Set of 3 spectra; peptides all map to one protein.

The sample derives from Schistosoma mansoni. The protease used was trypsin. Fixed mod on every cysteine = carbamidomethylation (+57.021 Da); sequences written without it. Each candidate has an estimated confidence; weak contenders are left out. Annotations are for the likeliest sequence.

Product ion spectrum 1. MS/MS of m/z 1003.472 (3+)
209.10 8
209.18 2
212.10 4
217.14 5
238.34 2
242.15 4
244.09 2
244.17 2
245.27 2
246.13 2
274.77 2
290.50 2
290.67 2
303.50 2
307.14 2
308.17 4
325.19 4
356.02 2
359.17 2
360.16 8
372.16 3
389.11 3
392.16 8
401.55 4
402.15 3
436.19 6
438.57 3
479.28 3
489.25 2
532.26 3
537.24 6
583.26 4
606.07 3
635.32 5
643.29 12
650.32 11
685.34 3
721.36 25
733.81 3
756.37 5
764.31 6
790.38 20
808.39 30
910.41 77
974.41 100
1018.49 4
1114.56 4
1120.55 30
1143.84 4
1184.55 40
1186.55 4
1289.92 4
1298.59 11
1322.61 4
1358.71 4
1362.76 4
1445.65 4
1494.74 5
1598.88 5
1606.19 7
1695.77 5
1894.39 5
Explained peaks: b2 209.10, internal-NP 212.10, internal-LQ 242.15, b3 308.17, internal-NPI 325.19, internal-FNP 359.17, internal-PFM[+15.9949] 392.16, internal-PGSC 402.15, y3 436.19, b5 537.24, y4 583.26, internal-PGSCLQ 643.29, b6 650.32, b7 721.36, b8-H2O 790.38, b8 808.39, y7-CH4SO 910.41, y7 974.41, y9-CH4SO 1120.55, y9 1184.55, y10 1298.59, b13 1322.61, y11 1445.65, y12-CH4SO 1494.74
Ranking:
* AHVNDLASPGSCLQLFNPIPFM[+15.9949]FCEK (very high)

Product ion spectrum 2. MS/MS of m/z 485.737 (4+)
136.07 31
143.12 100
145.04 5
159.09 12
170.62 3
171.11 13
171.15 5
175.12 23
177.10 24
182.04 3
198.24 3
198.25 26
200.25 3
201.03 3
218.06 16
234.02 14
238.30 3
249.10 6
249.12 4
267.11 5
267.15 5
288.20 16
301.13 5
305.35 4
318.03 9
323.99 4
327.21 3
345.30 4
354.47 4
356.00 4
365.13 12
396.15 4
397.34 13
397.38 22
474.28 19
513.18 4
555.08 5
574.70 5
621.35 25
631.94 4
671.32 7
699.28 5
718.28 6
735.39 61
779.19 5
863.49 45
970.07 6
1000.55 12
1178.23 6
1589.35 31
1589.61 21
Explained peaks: a2 143.12, immonium W 159.09, b2 171.11, y1 175.12, internal-CG 218.06, internal-EH-H2O 249.10, internal-EH 267.11, y2 288.20, internal-CGF 365.13, internal-EEH 396.15, y3 474.28, y4 621.35, y5 735.39, y6 863.49, y7 1000.55
Ranking:
* GLCGFFEEHKNFWLR (very high)

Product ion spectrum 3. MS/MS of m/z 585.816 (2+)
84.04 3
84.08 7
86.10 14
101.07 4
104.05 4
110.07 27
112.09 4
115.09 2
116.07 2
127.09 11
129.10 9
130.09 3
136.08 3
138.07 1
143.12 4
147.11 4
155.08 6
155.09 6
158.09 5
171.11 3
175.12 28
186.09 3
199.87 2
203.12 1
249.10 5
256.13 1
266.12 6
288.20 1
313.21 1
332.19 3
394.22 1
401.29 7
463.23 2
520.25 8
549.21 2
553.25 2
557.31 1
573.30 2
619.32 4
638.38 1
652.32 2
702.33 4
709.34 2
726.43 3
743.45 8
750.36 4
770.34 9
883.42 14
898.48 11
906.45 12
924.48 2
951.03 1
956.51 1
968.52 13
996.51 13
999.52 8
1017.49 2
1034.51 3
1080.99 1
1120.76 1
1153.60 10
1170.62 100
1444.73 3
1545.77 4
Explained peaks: immonium E-H2O 84.04, immonium L/I 86.10, immonium R-NH3 112.09, a2 127.09, b2 155.08, y1-NH3 158.09, y1 175.12, b3 256.13, y2 288.20, y3 401.29, y10(2+) 557.31, y6-NH3 726.43, y6 743.45, b8 770.34, b9 883.42, y8-NH3 898.48, a10 968.52, b10 996.51, y9-NH3 999.52, precursor 1170.62
Ranking:
* GPTGDRGELLR (very high)

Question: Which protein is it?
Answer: Putative collagen alpha-1(V) chain (G4V8A8).